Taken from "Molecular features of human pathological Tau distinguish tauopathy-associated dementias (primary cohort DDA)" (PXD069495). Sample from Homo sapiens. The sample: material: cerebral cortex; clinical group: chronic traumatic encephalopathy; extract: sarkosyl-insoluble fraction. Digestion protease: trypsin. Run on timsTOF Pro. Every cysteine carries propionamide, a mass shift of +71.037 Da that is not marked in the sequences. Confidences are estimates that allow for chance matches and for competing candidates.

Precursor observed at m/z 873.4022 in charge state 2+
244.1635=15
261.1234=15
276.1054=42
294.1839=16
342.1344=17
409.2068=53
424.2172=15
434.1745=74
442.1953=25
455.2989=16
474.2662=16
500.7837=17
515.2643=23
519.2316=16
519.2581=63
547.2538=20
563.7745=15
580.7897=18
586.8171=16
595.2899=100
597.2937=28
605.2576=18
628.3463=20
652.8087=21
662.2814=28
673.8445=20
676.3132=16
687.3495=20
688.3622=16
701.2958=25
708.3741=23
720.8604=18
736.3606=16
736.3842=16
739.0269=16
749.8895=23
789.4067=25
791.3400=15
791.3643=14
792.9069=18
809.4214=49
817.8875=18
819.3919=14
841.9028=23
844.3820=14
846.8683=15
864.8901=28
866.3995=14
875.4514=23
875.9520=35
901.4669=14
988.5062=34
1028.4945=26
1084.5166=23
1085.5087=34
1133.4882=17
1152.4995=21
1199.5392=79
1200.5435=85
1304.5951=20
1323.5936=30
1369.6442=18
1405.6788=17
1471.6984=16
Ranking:
  CTTGIDGAM[Oxidation]TIWDFK [confident]
Elemental formula: C76H116N18O25S2
Mass error: +5.6 ppm
Matched intensity: 46%
Cleavages seen: 10 of 14
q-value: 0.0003
Protein match: Actin-related protein 2/3 complex subunit 1A (ARPC1A, Q92747)
Position in protein: 344-358
Observed mass: 1744.790 Da
Cleavage: one end was not made by the enzyme
Assignments:
mz,ion
276.1054,b2
294.1839,y2
409.2068,y3
434.1745,b4
519.2581,a5
547.2538,b5
595.2899,y4
662.2814,b6
676.3132,y12-H2O(2+)
701.2958,b7-H2O
708.3741,y5
809.4214,y6
864.8901,parent-NH3(2+)
1084.5166,y9
1133.4882,b11-H2O
1199.5392,y10
1200.5435,y10 isotope
1369.6442,y12